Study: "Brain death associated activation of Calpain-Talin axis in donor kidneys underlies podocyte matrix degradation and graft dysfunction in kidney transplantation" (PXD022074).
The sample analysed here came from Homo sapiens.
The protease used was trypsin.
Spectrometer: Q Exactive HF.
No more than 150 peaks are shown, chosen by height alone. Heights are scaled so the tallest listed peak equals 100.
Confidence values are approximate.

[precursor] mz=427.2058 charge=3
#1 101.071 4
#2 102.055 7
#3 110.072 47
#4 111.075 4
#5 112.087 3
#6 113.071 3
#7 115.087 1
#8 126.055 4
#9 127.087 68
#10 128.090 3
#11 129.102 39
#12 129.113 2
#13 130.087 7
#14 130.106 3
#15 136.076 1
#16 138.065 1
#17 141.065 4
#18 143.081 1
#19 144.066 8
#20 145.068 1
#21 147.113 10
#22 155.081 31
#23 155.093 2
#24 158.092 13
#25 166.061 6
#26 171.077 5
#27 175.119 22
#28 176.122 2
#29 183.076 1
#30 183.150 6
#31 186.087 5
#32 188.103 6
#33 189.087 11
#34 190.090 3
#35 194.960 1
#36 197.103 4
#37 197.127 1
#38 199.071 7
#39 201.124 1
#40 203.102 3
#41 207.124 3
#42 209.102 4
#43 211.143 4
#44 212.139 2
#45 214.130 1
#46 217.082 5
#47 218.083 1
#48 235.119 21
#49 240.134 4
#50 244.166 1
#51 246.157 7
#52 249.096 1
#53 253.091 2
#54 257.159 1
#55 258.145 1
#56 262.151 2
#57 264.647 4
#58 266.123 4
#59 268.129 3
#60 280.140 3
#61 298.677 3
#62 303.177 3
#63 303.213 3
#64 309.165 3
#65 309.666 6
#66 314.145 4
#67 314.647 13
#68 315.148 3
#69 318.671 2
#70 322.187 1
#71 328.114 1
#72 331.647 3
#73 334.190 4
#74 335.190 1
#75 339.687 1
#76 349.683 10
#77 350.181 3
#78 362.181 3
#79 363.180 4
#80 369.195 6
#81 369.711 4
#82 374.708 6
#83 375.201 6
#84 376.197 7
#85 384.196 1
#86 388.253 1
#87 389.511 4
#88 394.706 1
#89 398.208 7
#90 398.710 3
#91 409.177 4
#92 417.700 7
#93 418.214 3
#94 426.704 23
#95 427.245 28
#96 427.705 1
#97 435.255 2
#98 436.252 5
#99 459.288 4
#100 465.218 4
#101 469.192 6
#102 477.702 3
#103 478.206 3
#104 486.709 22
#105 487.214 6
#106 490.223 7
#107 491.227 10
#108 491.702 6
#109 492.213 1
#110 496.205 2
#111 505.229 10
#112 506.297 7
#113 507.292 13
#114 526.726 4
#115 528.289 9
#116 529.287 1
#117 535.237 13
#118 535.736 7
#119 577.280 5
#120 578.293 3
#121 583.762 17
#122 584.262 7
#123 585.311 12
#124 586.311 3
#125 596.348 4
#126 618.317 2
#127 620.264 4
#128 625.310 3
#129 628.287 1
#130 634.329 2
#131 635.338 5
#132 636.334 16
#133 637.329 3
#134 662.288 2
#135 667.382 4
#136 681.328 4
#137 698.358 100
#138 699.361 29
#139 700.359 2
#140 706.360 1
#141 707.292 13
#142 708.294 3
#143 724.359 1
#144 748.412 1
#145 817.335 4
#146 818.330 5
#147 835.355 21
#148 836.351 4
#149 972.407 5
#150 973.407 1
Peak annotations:
y1: 175.119
y2: 262.151
y3: 376.197
y4: 505.229
y5: 620.264
y6: 707.292
y7: 835.355
y8: 972.407
y8++: 486.709
y9++: 535.237
y10++: 583.762
y10+++: 389.511
b2: 211.143
y1-NH3: 158.092
y7-H2O: 817.335
y7-NH3: 818.330
y7-H2O++: 409.177
y8-H2O++: 477.702
y9-NH3++: 526.726
b4-H2O++: 214.130
a2: 183.150
PHQ internal: 363.180
PPHQSD internal: 662.288
imm Q: 101.071
imm E: 102.055
imm H: 110.072
imm R-NH3: 112.087
imm R: 129.113
imm H isotope: 111.075
y1 isotope: 176.122
y8-H2O++ isotope: 478.206
y8++ isotope: 487.214
y9++ isotope: 535.736
y10++ isotope: 584.262
y6 isotope: 708.294
y7 isotope: 836.351
y8 isotope: 973.407
ID: IPPHQSDENSR
Probability correct: 99%
Modifications: none
Molecular formula: C52H82N18O20
Theoretical neutral mass: 1278.5953 Da
Intensity explained: 28%
Bonds covered: 10 of 10
Protein: Cordon-bleu protein-like 1 (COBLL1, Q53SF7)
Residues: 371-381
Measured neutral mass: 1278.596 Da